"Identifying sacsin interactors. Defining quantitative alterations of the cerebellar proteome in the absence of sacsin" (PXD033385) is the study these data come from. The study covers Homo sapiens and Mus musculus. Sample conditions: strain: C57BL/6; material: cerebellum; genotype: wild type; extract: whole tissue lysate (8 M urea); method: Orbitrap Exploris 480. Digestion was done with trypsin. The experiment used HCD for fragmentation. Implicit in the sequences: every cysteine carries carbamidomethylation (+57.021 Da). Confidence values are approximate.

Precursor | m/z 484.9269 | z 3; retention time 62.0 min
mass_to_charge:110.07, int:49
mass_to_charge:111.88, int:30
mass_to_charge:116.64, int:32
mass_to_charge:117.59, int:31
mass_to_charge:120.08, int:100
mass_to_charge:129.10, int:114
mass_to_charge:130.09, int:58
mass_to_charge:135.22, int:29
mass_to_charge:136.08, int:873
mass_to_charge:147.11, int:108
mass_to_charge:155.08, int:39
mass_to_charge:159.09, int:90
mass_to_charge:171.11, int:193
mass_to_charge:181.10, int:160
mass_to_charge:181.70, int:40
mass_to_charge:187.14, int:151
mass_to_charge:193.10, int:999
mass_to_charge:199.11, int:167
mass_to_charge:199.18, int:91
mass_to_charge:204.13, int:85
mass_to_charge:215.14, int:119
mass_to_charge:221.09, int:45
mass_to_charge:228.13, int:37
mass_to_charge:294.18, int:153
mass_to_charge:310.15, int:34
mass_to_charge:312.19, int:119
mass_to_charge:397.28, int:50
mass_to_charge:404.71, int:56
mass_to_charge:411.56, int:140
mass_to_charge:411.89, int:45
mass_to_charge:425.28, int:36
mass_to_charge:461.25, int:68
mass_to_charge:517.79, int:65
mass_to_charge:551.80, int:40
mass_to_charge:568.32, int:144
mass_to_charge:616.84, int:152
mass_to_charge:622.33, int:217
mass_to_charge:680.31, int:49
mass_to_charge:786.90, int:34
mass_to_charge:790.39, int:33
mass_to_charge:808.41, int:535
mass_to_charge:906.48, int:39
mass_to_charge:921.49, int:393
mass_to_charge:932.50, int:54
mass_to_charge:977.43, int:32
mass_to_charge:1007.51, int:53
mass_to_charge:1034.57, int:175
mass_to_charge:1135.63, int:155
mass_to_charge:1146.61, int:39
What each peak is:
y1 +K: 147.11
y2 +G: 204.13
y5 +FRD: 622.33
y6 +W: 808.41
y6^2: 404.71
y7 +L: 921.49
y7^2: 461.25
y8 +L: 1034.57
y8^2: 517.79
y9 +T: 1135.63
y9^2: 568.32
y10^2 +P: 616.84
y10^3: 411.56
b2 +GY: 221.09
y1-H2O: 129.10
y1-NH3: 130.09
y6-H2O: 790.39
a2: 193.10
internal-PT-CO: 171.11
internal-PT-H2O: 181.10
internal-TL-CO: 187.14
internal-PT: 199.11
internal-TL: 215.14
internal-PTL-H2O: 294.18
internal-PTL: 312.19
internal-PTLL: 425.28
immonium F: 120.08
immonium Y: 136.08
immonium W: 159.09
Candidates, best first:
1) GYPTLLWFRDGK: 99%
Calculated monoisotopic mass: 1451.7561 Da
Backbone bonds with an ion: 8 of 11
Precursor neutral mass: 1451.759 Da